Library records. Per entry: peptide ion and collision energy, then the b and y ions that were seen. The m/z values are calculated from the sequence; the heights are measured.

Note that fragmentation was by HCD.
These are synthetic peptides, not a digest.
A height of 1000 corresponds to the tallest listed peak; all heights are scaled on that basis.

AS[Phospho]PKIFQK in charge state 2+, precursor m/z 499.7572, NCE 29
* 147.11 1000 y1
* 239.04 160 b2
* 275.17 220 y2
* 380.74 860 y6²⁺
* 422.24 450 y3
* 464.24 100 y7²⁺
* 535.32 790 y4
* 663.42 330 y5
* 760.47 440 y6

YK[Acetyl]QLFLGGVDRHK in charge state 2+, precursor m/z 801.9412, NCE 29
* 147.11 110 y1
* 284.17 50 y2
* 334.18 1000 b2
* 440.27 290 y3
* 462.23 660 b3
* 555.30 50 y4
* 575.32 350 b4
* 635.36 210 y11²⁺
* 711.39 210 y6
* 720.41 240 y12²⁺
* 722.39 140 b5
* 728.89 140 b12²⁺
* 768.41 900 y7
* 835.47 90 b6
* 881.50 650 y8
* 1028.56 780 y9
* 1141.65 590 y10
* 1269.71 560 y11
* 1319.71 110 b11

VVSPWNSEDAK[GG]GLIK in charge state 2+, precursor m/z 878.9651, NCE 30
* 147.11 120 y1
* 199.14 160 b2
* 260.20 110 y2
* 286.18 80 b3
* 430.30 130 y4
* 672.44 50 y5
* 687.85 80 y11²⁺
* 736.38 1000 y12²⁺
* 743.48 110 y6
* 779.90 560 y13²⁺
* 858.50 90 y7
* 987.55 130 y8
* 1074.58 300 y9
* 1188.62 390 y10
* 1374.70 110 y11
* 1471.75 180 y12
* 1558.79 80 y13

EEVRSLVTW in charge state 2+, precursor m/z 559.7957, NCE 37
* 205.10 1000 y1
* 259.09 60 b2
* 306.14 630 y2
* 358.16 20 b3
* 514.26 110 b4
* 601.29 140 b5
* 714.38 490 b6
* 761.43 30 y6
* 813.45 540 b7
* 860.50 80 y7
* 914.49 200 b8
* 989.54 10 y8